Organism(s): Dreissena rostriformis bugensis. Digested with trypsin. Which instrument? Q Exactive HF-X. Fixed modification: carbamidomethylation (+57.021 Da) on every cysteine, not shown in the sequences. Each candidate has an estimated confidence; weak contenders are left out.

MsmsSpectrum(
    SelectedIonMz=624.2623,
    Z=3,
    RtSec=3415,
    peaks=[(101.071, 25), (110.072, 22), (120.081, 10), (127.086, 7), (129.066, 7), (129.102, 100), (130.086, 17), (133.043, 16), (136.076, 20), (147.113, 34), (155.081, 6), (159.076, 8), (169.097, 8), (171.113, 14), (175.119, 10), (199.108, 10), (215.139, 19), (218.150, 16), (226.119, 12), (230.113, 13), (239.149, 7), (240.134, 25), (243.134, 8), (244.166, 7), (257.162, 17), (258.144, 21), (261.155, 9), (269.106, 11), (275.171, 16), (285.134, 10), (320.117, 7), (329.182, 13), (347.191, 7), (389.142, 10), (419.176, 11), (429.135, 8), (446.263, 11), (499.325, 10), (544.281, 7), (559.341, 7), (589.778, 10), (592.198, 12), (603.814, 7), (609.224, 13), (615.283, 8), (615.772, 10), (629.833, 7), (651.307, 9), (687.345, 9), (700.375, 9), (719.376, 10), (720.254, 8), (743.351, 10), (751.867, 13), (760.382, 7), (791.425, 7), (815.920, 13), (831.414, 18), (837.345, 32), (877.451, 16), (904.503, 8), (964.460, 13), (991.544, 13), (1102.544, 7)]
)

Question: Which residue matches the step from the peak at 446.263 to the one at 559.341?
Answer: The difference is 113.078, which corresponds to leucine or isoleucine (L/I), residue mass 113.084.

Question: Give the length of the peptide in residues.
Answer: 16 residues.

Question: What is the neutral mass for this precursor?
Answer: 1869.765 Da, from (m/z − 1.00728) × 3.

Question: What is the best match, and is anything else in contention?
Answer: HMCYQGGCGTCLVEAK
Conf.: high, 99%
Not ruled out: nothing close

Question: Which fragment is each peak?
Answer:
| m/z | ion |
|---|---|
| 101.071 | imm. Q |
| 110.072 | imm. H |
| 129.102 | y_1-H2O |
| 130.086 | y_1-NH3 |
| 133.043 | imm. C(cam) |
| 136.076 | imm. Y |
| 147.113 | y_1 |
| 218.150 | y_2 |
| 269.106 | b_2 |
| 329.182 | y_3-H2O |
| 347.191 | y_3 |
| 389.142 | b_6²⁺ |
| 429.135 | b_3 |
| 446.263 | y_4 |
| 559.341 | y_5 |
| 592.198 | b_4 |
| 719.376 | y_6 |
| 720.254 | b_5 |
| 877.451 | y_8 |

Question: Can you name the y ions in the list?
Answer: y1, y2, y3, y4, y5, y6 and y8.

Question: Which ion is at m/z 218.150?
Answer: What appears at m/z 218.150 is y_2, namely the last 2 residues (AK), charge 1+.

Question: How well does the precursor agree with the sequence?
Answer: Computed m/z 624.2616, giving +1.1 ppm error.